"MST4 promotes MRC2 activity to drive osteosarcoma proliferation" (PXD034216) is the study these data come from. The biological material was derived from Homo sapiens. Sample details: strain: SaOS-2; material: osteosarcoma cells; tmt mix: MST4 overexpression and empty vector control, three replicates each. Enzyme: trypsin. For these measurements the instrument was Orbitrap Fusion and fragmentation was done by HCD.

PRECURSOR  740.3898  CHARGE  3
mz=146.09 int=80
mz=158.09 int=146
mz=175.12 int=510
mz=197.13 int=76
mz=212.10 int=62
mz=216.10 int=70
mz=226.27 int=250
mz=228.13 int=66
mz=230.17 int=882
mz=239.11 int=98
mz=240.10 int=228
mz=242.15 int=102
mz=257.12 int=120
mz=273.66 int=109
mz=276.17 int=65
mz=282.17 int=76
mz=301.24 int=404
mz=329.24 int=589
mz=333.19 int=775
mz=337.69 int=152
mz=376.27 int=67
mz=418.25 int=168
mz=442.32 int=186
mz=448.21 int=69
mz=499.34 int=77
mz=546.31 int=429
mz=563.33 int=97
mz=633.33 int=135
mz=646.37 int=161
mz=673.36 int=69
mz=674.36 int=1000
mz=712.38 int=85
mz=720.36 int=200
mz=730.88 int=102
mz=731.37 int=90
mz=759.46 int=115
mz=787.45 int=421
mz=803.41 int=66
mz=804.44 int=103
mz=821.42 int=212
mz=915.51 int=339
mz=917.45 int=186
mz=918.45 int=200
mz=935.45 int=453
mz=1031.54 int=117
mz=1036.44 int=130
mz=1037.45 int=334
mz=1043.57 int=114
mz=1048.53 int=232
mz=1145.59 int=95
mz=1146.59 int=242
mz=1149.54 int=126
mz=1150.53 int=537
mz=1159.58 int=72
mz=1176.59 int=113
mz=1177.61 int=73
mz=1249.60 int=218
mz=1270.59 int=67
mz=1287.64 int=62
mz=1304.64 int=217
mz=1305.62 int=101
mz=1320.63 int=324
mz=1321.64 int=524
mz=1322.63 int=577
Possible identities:
1. [+229.1629]-STQQLQQQLNTSTQQTR - 99%
Modifications: a TMT 6/10/11-plex tag on the N-terminus
Calculated monoisotopic mass: 2218.1505 Da
Precursor mass error: -1.3 ppm
Explained intensity: 45%
Backbone bonds with an ion: 13 of 16
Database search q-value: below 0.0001
Protein: Ankyrin repeat domain-containing protein 11 (ANKRD11, Q6UB99)
Observed mass: 2218.148 Da
Ion assignments:
175.12  y1
276.17  y2
633.33  y5
720.36  y6
821.42  y7
935.45  y8
1048.53  y9
1176.59  y10
1304.64  y11
418.25  b2
546.31  b3
674.36  b4
787.45  b5
915.51  b6
1043.57  b7
158.09  y1-NH3
917.45  y8-H2O
1159.58  y10-NH3
1287.64  y11-NH3
646.37  a4
759.46  a5
230.17  tag ion
918.45  y8-H2O iso1